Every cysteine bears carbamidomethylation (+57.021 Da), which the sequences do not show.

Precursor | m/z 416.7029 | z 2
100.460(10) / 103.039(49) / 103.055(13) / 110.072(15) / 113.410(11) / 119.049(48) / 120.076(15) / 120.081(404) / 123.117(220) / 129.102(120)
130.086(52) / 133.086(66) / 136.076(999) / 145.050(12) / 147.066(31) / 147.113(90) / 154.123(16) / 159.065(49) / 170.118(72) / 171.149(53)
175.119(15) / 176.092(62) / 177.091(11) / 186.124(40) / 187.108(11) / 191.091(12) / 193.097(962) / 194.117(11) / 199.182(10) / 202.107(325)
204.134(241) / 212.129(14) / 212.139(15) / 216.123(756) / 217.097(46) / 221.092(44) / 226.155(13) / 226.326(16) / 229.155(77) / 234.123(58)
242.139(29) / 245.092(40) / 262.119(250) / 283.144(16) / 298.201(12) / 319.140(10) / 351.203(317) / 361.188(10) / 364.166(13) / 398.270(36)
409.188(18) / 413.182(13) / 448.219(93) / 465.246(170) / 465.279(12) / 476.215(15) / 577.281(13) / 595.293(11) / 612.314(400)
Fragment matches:
| m/z | ion |
|---|---|
| 136.076 | immonium Y |
| 193.097 | a2 |
| 120.081 | immonium F |
| 612.314 | y5 |
| 351.203 | y3 |
| 262.119 | internal-FN |
| 204.134 | y2 |
| 465.246 | y4 |
| 129.102 | y1-H2O |
| 448.219 | y4-NH3 |
| 147.113 | y1 |
| 234.123 | internal-FN-CO |
| 130.086 | y1-NH3 |
| 221.092 | b2 |
| 186.124 | y2-H2O |
| 409.188 | internal-FNF |
| 595.293 | y5-NH3 |
| 187.108 | y2-NH3 |
| 319.140 | internal-NFG |
Peptide candidates: {"GYFNFGK": "99%"}
PTMs: none; Matched intensity: 65%; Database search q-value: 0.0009; Protein: Transmembrane protein 87A (Tmem87a, Q8BXN9); Position in protein: 51-57; Organism: Mus musculus; Neutral mass: 831.391 Da

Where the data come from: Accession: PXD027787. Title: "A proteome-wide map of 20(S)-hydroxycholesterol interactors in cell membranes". Material from Mus musculus was analysed. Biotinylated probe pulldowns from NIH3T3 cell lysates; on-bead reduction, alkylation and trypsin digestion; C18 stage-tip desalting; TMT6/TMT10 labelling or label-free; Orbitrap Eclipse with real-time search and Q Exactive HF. Sample details: strain: NIH3T3; material: cell lysate; extract: biotinylated 20(S)-hydroxycholesterol probe pulldown. Cleaved with trypsin. How were the ions fragmented? By HCD.